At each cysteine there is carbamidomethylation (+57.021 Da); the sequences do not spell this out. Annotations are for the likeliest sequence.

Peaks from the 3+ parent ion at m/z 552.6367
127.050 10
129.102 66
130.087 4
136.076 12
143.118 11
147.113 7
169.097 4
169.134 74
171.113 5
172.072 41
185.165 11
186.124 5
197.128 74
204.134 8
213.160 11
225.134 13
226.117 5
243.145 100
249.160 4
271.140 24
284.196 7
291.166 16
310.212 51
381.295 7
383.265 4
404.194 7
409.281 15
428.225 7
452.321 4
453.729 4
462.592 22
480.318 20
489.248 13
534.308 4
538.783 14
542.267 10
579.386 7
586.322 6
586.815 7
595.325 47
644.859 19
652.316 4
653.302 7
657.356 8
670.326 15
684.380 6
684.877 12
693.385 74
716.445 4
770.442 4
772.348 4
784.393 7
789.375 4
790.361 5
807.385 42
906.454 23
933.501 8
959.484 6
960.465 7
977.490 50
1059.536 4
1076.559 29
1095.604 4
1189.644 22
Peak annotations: 147.113: y1; 204.134: y2; 291.166: y3; 428.225: y4; 542.267: y5; 670.326: y6; 807.385: y7; 404.194: y7++; 906.454: y8; 453.729: y8++; 977.490: y9; 489.248: y9++; 1076.559: y10; 538.783: y10++; 1189.644: y11; 595.325: y11++; 644.859: y12++; 693.385: y13++; 172.072: b3; 271.140: b4; 129.102: y1-H2O; 130.087: y1-NH3; 186.124: y2-H2O; 652.316: y6-H2O; 653.302: y6-NH3; 789.375: y7-H2O; 790.361: y7-NH3; 959.484: y9-H2O; 960.465: y9-NH3; 1059.536: y10-NH3; 586.322: y11-H2O++; 586.815: y11-NH3++; 684.380: y13-H2O++; 684.877: y13-NH3++; 243.145: a4; 143.118: int(VA-CO); 169.134: int(VP-CO); 171.113: int(VA); 185.165: int(VL-CO); 197.128: int(VP); 213.160: int(VL); 284.196: int(LVA); 310.212: int(PVL); 383.265: int(VLVA); 409.281: int(VPVL); 480.318: int(PVLVA); 579.386: int(PVLVAV)
Matches:
1) GGGVPVLVAVHQNHSGK: 0.99
Mods: none
Monoisotopic mass: 1654.8903 Da
Bonds covered: 14 of 16
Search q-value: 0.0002

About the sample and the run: Recorded for this sample: organism: Metallosphaera javensis and Candidatus Micrarchaeota ARM-1; material: whole cells; treatment: co-culture with symbiont ARM-1. Protease: trypsin. Note that the data were acquired on Orbitrap Exploris 480 with HCD fragmentation.